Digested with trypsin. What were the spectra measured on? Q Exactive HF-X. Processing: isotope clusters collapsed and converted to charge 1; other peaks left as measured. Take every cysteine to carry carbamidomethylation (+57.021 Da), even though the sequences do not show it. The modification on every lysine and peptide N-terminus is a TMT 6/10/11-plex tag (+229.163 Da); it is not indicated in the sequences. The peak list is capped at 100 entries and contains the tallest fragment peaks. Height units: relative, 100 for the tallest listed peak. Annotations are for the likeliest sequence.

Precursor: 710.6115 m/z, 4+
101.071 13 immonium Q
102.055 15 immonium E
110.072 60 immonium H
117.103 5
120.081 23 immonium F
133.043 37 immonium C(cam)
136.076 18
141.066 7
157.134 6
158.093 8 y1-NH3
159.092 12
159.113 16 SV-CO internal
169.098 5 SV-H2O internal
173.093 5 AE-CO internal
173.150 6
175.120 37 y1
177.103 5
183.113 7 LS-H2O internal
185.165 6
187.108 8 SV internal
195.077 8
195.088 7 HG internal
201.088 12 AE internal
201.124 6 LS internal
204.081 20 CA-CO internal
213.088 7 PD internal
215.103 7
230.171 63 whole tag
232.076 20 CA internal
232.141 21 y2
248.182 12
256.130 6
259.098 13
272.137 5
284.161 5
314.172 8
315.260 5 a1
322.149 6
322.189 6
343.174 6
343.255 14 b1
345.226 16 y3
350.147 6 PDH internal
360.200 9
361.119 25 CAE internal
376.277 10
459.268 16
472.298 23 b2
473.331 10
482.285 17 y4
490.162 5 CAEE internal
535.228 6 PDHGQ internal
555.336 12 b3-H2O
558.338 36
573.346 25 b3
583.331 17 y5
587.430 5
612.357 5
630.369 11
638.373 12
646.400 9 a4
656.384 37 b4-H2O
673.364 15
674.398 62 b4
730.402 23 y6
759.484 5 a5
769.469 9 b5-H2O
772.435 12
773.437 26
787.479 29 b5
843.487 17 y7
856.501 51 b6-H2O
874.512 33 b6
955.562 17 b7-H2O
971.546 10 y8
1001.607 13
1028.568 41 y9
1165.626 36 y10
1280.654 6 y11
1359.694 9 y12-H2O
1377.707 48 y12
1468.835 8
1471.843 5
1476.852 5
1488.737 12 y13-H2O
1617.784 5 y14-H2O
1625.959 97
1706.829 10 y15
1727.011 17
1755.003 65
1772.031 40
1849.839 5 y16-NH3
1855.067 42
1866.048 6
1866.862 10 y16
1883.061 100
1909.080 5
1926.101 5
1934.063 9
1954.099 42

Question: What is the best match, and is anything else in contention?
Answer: LETTLSVCAEEPDHGQLFTHLGR (99%)

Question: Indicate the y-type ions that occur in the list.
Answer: y1, y2, y3, y4, y5, y6, y7, y8, y9, y10, y11, y12, y15 and y16.

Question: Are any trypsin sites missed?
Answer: No, none.

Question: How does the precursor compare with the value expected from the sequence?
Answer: The deviation from the calculated m/z of 710.6116 is -0.2 ppm.